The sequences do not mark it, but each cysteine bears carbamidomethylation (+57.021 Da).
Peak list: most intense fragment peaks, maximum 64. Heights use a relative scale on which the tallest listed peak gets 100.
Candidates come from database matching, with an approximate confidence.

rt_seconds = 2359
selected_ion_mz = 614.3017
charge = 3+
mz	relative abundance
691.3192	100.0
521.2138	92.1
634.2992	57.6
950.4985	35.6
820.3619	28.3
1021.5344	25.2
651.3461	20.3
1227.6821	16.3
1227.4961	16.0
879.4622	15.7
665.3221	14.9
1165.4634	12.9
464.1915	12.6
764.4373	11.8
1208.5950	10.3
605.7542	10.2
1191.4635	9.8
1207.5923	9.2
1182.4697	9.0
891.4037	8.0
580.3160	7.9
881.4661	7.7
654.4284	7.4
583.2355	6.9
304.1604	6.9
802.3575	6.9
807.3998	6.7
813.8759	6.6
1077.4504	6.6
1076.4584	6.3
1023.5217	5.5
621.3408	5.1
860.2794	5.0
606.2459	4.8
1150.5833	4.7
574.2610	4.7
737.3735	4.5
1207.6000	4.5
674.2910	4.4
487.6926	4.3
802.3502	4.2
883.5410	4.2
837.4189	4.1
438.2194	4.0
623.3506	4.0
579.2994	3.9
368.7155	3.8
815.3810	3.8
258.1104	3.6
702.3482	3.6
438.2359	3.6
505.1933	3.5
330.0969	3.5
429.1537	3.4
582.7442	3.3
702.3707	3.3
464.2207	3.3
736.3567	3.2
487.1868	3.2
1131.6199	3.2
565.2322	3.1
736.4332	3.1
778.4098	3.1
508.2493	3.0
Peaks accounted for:
258.11 int(DAA)
304.16 y2
464.19 y3
521.21 y4
580.32 b5
623.35 a6
634.30 y5
651.35 b6
674.29 y6-NH3
691.32 y6
736.43 a7
764.44 b7
802.35 y7-H2O
813.88 y15^2
820.36 y7
879.46 b8
891.40 y8
950.50 b9
1021.53 b10
1077.45 y10
1150.58 b11
1207.59 b12
1208.60 b12 iso1
Proposed sequence: TLLDHAIDAAEGLGCER (very strong, 99%)
Modifications: only the fixed ones
Calculated mass: 1839.8785 Da
Precursor error: +2.6 ppm
Explained intensity: 67%
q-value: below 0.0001
Protein: Bifunctional protein GlmU (glmU, B8GYT1)
Location: 40-56
Observed mass: 1839.883 Da

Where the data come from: The sample originates from Caulobacter vibrioides NA1000. The sample: strain: NA1000; material: whole cells. Digestion enzyme: trypsin. The spectra were recorded on timsTOF Pro.